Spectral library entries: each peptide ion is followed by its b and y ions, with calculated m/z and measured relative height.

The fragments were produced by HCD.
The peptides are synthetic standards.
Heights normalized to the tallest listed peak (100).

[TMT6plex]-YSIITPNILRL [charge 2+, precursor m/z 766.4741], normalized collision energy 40
#1 288.203	22 (y2)
#2 393.234	81 (b1)
#3 401.287	16 (y3)
#4 480.266	100 (b2)
#5 514.371	9 (y4)
#6 593.350	96 (b3)
#7 628.414	2 (y5)
#8 700.927	9 (b10²⁺)
#9 706.434	79 (b4)
#10 725.467	30 (y6)
#11 807.481	80 (b5)
#12 826.515	30 (y7)
#13 939.599	30 (y8)
#14 1018.577	36 (b7)
#15 1052.683	12 (y9)
#16 1131.661	5 (b8)
#17 1139.715	34 (y10)

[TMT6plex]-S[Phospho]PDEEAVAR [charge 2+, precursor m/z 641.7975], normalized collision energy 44
#1 175.119	100 (y1)
#2 246.156	16 (y2)
#3 345.224	8 (y3)
#4 397.169	31 (b1)
#5 416.262	44 (y4)
#6 545.304	25 (y5)
#7 609.248	11 (b3)
#8 674.347	61 (y6)
#9 738.291	6 (b4)
#10 789.374	13 (y7)
#11 867.333	11 (b5)
#12 886.427	40 (y8)
#13 938.371	7 (b6)

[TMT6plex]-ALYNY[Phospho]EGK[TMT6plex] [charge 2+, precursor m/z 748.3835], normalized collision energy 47
#1 301.207	100 (b1)
#2 376.276	13 (y1)
#3 414.291	48 (b2)
#4 433.297	28 (y2)
#5 562.340	10 (y3)
#6 577.355	16 (b3)
#7 691.398	17 (b4)
#8 805.369	3 (y4)
#9 919.412	2 (y5)
#10 934.427	2 (b5)
#11 1082.476	1 (y6)

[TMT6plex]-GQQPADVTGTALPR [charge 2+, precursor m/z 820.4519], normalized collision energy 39
#1 175.119	20 (y1)
#2 272.172	39 (y2)
#3 287.192	36 (b1)
#4 385.256	10 (y3)
#5 415.250	76 (b2)
#6 456.293	8 (y4)
#7 543.309	100 (b3)
#8 557.341	4 (y5)
#9 614.362	11 (y6)
#10 640.362	3 (b4)
#11 711.399	13 (b5)
#12 715.410	13 (y7)
#13 814.478	84 (y8)
#14 826.426	75 (b6)
#15 925.494	18 (b7)
#16 929.505	10 (y9)
#17 1000.542	8 (y10)
#18 1026.542	6 (b8)
#19 1083.563	4 (b9)
#20 1097.595	58 (y11)
#21 1184.611	5 (b10)
#22 1225.654	6 (y12)
#23 1255.648	9 (b11)
#24 1353.712	2 (y13)
#25 1368.732	4 (b12)

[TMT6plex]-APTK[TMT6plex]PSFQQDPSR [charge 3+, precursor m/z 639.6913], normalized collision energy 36
#1 175.119	15 (y1)
#2 301.207	23 (b1)
#3 359.204	100 (y3)
#4 428.786	15 (b4²⁺)
#5 474.231	1 (y4)
#6 499.308	1 (b3)
#7 520.829	4 (b6²⁺)
#8 594.363	4 (b7²⁺)
#9 602.289	1 (y5)
#10 658.392	7 (b8²⁺)
#11 709.883	1 (y10²⁺)
#12 722.422	5 (b9²⁺)
#13 730.348	2 (y6)
#14 779.935	74 (b10²⁺)
#15 808.933	20 (y12²⁺)
#16 856.566	2 (b4)
#17 871.978	3 (b12²⁺)
#18 877.416	1 (y7)
#19 964.448	1 (y8)
#20 1061.501	10 (y9)

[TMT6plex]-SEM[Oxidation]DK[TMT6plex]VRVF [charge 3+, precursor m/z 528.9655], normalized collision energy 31
#1 166.086	11 (y1)
#2 265.155	9 (y2)
#3 317.202	4 (b1)
#4 421.256	3 (y3)
#5 439.295	100 (y5²⁺)
#6 446.245	19 (b2)
#7 496.808	16 (y6²⁺)
#8 520.324	5 (y4)
#9 533.286	40 (b5²⁺)
#10 570.326	11 (y7²⁺)
#11 582.820	18 (b6²⁺)
#12 634.847	4 (y8²⁺)
#13 708.307	18 (b4)

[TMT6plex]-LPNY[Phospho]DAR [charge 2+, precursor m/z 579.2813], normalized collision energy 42
#1 175.119	31 (y1)
#2 246.156	100 (y2)
#3 343.254	45 (b1)
#4 361.183	2 (y3)
#5 408.158	1 (y6²⁺)
#6 440.307	2 (b2)
#7 554.350	11 (b3)
#8 604.213	2 (y4)
#9 718.256	2 (y5)
#10 815.308	18 (y6)
#11 912.407	6 (b5)

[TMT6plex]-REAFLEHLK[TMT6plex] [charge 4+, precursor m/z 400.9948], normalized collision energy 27
#1 193.639	2 (b1²⁺)
#2 245.184	5 (y2²⁺)
#3 258.161	2 (b2²⁺)
#4 313.713	11 (y3²⁺)
#5 367.213	6 (b4²⁺)
#6 371.540	34 (b7³⁺)
#7 376.276	68 (y1)
#8 378.234	2 (y4²⁺)
#9 409.235	4 (b8³⁺)
#10 423.755	15 (b5²⁺)
#11 434.776	3 (y5²⁺)
#12 488.277	100 (b6²⁺)
#13 489.360	38 (y2)
#14 508.311	2 (y6²⁺)
#15 543.829	2 (y7²⁺)
#16 556.806	31 (b7²⁺)
#17 626.419	1 (y3)
#18 975.546	4 (b6)

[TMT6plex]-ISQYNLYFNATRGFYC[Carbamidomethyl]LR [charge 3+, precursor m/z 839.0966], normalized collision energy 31
#1 175.119	48 (y1)
#2 288.203	6 (y2)
#3 343.254	52 (b1)
#4 430.286	11 (b2)
#5 558.345	22 (b3)
#6 572.290	6 (y9²⁺)
#7 611.297	6 (y4)
#8 721.408	14 (b4)
#9 784.377	5 (y12²⁺)
#10 815.387	35 (y6)
#11 835.451	39 (b5)
#12 850.952	16 (b12²⁺)
#13 879.462	8 (b13²⁺)
#14 897.941	11 (y14²⁺)
#15 948.535	46 (b6)
#16 952.996	15 (b14²⁺)
#17 979.473	20 (y15²⁺)
#18 1034.528	15 (b15²⁺)
#19 1043.502	18 (y16²⁺)
#20 1087.018	100 (y17²⁺)
#21 1111.599	19 (b7)
#22 1114.543	36 (b16²⁺)
#23 1143.573	36 (y9)
#24 1171.085	39 (b17²⁺)

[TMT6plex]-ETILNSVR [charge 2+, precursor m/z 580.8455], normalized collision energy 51
#1 175.119	77 (y1)
#2 274.187	11 (y2)
#3 359.213	49 (b1)
#4 361.219	8 (y3)
#5 460.260	100 (b2)
#6 475.262	6 (y4)
#7 573.345	64 (b3)
#8 588.346	5 (y5)
#9 686.429	22 (b4)
#10 701.430	3 (y6)
#11 800.472	8 (b5)
#12 802.478	4 (y7)

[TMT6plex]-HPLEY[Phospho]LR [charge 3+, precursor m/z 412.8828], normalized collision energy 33
#1 175.119	12 (y1)
#2 184.118	12 (b1²⁺)
#3 232.645	5 (b2²⁺)
#4 288.203	4 (y2)
#5 289.187	2 (b3²⁺)
#6 353.708	5 (b4²⁺)
#7 367.229	100 (b1)
#8 435.710	18 (y6²⁺)
#9 464.282	2 (b2)
#10 475.223	4 (b5²⁺)
#11 531.233	17 (y3)
#12 577.366	2 (b3)
#13 660.275	53 (y4)
#14 773.359	37 (y5)
#15 870.412	7 (y6)

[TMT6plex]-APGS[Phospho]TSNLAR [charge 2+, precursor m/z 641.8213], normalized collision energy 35
#1 175.119	49 (y1)
#2 246.156	6 (y2)
#3 301.207	100 (b1)
#4 359.240	4 (y3)
#5 398.260	2 (b2)
#6 455.282	4 (b3)
#7 473.283	6 (y4)
#8 560.315	5 (y5)
#9 661.363	15 (y6)
#10 924.403	3 (b7)
#11 982.435	7 (y9)
#12 1108.524	2 (b9)